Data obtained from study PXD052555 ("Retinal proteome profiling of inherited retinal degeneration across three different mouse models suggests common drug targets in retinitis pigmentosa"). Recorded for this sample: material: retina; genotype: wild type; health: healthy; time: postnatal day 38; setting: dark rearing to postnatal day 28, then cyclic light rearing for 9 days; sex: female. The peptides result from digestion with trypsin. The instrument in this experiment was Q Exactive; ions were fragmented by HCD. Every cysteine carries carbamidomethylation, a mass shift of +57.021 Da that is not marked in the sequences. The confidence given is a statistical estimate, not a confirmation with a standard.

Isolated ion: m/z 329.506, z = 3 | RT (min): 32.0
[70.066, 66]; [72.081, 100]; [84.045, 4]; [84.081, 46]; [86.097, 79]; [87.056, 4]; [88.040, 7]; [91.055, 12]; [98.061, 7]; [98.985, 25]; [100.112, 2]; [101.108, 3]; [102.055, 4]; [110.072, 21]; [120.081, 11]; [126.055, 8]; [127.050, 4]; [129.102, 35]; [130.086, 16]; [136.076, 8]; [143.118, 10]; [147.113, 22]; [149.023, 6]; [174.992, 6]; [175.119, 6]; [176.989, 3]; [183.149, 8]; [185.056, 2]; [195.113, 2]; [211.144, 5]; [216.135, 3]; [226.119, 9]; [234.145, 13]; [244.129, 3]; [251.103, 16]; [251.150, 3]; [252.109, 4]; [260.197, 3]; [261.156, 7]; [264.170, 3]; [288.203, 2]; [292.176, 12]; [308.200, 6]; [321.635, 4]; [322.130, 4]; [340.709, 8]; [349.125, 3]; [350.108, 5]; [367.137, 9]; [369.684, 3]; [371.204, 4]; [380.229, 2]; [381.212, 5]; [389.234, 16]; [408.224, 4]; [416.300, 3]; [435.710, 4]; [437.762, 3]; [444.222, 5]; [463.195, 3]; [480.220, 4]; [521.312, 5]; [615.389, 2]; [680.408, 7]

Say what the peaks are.
imm V (72.08), imm K-NH3 (84.08), imm L/I (86.10), imm N (87.06), imm D (88.04), imm K (101.11), imm H (110.07), imm F (120.08), y1-H2O (129.10), y1-NH3 (130.09), y1 (147.11), y2-NH3 (244.13), y2 (261.16), int(DNH) (367.14), y3 (408.22), y7-NH3++ (435.71), y7++ (444.22), int(DNHL) (480.22), y4 (521.31)

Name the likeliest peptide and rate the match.
1. VDNHLFNK (secure)